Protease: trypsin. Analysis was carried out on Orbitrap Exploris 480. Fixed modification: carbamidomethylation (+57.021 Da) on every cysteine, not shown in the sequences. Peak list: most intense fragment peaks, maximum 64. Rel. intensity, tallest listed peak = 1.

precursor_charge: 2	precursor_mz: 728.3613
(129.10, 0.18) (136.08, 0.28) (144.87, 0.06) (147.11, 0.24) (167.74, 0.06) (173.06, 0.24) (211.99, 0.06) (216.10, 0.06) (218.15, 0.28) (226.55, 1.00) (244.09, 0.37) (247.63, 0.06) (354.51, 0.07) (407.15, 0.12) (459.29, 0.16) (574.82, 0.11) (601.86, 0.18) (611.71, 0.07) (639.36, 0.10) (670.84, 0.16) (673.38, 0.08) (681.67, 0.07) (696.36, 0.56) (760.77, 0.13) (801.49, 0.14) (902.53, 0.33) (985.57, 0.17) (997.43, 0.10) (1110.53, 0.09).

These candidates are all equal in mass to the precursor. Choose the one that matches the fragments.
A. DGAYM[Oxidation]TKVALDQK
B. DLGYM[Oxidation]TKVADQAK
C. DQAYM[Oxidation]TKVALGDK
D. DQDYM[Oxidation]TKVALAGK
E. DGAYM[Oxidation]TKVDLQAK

Candidate E, DGAYM[Oxidation]TKVDLQAK.

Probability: 99%
Matched peaks: 147.11 -> y1 +K, 218.15 -> y2 +A, 459.29 -> y4 +LQ, 673.38 -> y6 +VD, 801.49 -> y7 +K, 902.53 -> y8 +T, 670.84 -> y12^2, 173.06 -> b2 +DG, 244.09 -> b3 +A, 407.15 -> b4 +Y, 997.43 -> b9, 1110.53 -> b10 +L, 129.10 -> y1-H2O, 985.57 -> y9-CH4SO, 216.10 -> a3, 696.36 -> precursor-CH4SO^2, 136.08 -> immonium Y